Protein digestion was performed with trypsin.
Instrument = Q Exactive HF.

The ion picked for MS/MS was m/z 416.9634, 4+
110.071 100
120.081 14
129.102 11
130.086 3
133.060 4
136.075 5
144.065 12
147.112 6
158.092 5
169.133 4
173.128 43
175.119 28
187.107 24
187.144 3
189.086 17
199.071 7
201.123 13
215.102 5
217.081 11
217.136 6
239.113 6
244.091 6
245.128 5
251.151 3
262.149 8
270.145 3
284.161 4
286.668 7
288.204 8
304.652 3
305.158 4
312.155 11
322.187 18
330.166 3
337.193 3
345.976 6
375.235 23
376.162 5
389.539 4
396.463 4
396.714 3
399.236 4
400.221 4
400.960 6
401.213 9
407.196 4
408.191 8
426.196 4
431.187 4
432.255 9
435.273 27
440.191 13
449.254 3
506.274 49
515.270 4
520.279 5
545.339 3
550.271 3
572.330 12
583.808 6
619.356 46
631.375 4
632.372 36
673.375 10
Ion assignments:
y1 175.119
y2 322.187
y3 435.273
y4 572.330
y4^2+ 286.668
y5 673.375
y5^2+ 337.193
y9^2+ 583.808
y9^3+ 389.539
b2 239.113
b6^2+ 376.162
b7^2+ 440.191
y1-NH3 158.092
y2-NH3 305.158
y7-NH3^2+ 449.254
y8-H2O^2+ 506.274
b7-H2O^2+ 431.187
parent-CH4SO^4+ 400.960
internal DQ 244.091
internal IH 251.151
imm(H) 110.071
imm(F) 120.081
parent-CH4SO^4+ isotope 401.213
Matches:
#1 HTM[+15.9949]IHDQITHLFR | 99%
Mods: oxidation on M3; Monoisotopic mass: 1663.8253 Da; Share of listed intensity explained: 47%; Neutral mass: 1663.824 Da